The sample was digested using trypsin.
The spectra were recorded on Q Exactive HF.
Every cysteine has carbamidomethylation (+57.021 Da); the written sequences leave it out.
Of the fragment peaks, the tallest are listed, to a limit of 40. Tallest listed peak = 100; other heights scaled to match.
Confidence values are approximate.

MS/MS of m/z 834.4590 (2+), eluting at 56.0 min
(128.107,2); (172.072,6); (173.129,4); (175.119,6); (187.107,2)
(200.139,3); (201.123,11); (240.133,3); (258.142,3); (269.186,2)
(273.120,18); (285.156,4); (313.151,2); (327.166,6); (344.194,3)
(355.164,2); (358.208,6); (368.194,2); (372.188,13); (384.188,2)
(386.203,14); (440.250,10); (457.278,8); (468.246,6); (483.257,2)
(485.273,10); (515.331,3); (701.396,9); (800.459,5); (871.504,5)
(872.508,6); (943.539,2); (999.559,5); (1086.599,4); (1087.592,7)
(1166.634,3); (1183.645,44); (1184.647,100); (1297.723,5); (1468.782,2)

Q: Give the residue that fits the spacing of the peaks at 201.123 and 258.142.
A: The match is glycine (G): gap 57.019, residue mass 57.021.

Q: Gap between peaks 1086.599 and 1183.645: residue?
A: The gap comes to 97.046. The residue that fits is proline (P), residue mass 97.053.

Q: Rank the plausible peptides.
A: VTGNLPSGAAVGEQLVR
Probability: 99%
Not ruled out: none

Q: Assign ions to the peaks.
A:
175.12: y1
515.33: y4
701.40: y6
800.46: y7
871.50: y8
999.56: y10
1086.60: y11
1183.65: y12
201.12: b2
258.14: b3
372.19: b4
485.27: b5
240.13: b3-H2O
355.16: b4-NH3
468.25: b5-NH3
173.13: a2
344.19: a4
457.28: a5
273.12: int(TGN)
285.16: int(GNL)
313.15: int(PSGA)
384.19: int(PSGAA)
386.20: int(TGNL)
483.26: int(PSGAAV)